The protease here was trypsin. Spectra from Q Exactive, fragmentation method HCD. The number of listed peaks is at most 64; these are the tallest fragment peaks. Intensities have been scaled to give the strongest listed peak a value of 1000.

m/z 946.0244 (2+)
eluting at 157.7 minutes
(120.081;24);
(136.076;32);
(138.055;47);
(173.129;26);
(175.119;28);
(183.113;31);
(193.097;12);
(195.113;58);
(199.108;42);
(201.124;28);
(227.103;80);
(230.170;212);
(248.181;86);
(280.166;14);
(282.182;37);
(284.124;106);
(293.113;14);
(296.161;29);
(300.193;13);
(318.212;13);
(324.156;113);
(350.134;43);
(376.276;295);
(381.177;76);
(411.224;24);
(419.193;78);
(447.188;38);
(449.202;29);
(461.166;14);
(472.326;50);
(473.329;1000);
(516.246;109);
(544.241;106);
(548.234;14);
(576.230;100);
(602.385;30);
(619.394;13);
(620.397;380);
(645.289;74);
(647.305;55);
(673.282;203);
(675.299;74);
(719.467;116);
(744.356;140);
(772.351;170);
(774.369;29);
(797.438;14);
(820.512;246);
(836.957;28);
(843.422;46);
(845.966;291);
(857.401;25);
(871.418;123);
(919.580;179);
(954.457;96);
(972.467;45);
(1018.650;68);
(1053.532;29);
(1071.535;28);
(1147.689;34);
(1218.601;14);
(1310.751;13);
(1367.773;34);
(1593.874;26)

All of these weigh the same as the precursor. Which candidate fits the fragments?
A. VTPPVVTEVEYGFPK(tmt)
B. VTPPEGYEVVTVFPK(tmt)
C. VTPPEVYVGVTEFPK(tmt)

B fits best.

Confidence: 0.99
Explained peaks: 376.276 y1; 473.329 y2; 620.397 y3; 719.467 y4; 820.512 y5; 919.580 y6; 1018.650 y7; 1147.689 y8; 1310.751 y9; 1367.773 y10; 1593.874 y12; 797.438 y12 2+; 845.966 y13 2+; 201.124 b2; 744.356 b7; 972.467 b9; 1071.535 b10; 602.385 y3-H2O; 836.957 y13-H2O 2+; 183.113 b2-H2O; 280.166 b3-H2O; 954.457 b9-H2O; 1053.532 b10-H2O; 173.129 a2; 195.113 int. PP; 199.108 int. TP; 227.103 int. PE; 282.182 int. VVT-H2O; 284.124 int. PEG; 293.113 int. YE; 296.161 int. TPP; 300.193 int. VVT; 324.156 int. PPE; 350.134 int. EGY; 381.177 int. PPEG; 447.188 int. PEGY; 449.202 int. GYEV; 544.241 int. PPEGY; 576.230 int. PEGYE; 673.282 int. PPEGYE; 675.299 int. PEGYEV; 120.081 imm. F; 136.076 imm. Y; 230.170 whole tag